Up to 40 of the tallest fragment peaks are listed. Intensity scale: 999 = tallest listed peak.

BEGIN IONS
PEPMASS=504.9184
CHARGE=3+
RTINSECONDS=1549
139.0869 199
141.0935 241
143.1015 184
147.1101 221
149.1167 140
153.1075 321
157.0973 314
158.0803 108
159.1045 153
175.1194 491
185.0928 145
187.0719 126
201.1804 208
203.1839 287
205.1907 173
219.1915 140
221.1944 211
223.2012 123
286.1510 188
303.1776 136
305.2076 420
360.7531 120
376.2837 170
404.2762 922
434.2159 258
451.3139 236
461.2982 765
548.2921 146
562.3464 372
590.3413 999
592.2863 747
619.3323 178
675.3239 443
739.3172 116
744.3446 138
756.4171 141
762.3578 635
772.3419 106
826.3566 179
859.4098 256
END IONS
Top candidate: (+304.21)-VGEPSM(+15.99)SAMQR
ID confidence: 0.99
Modified residues: an iTRAQ 8-plex tag on the N-terminus and oxidation on M6
Formula: C54[13C]7H105N18[15N]O21S2
Precursor error: -3.0 ppm
Matched intensity: 65%
Backbone bonds with an ion: 9 of 10
Neutral mass: 1511.733 Da
Order taken from the database: S7-A8
Interpreted peaks: 157.0973 [internal PS-CO]; 175.1194 [y1]; 185.0928 [internal PS]; 187.0719 [internal GE]; 286.1510 [y2-NH3]; 303.1776 [y2]; 376.2837 [a1]; 404.2762 [b1]; 434.2159 [y3]; 461.2982 [b2]; 562.3464 [a3]; 590.3413 [b3]; 592.2863 [y5]; 675.3239 [y6-CH4SO]; 739.3172 [y6]; 756.4171 [b5-H2O]; 762.3578 [y7-CH4SO]; 826.3566 [y7]; 859.4098 [y8-CH4SO]

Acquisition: The sample was prepared from Sus scrofa domesticus. Conditions of this sample: run type: fraction series; strain: Duroc x Landrace x Large White crossbred; material: longissimus dorsi skeletal muscle; multiplexed diets: control (1.31% lysine), lysine deficiency (0.83% lysine), lysine rescue, pooled reference; fraction: 10. The protease here was trypsin. MS instrument: Orbitrap Fusion | fragmentation: HCD.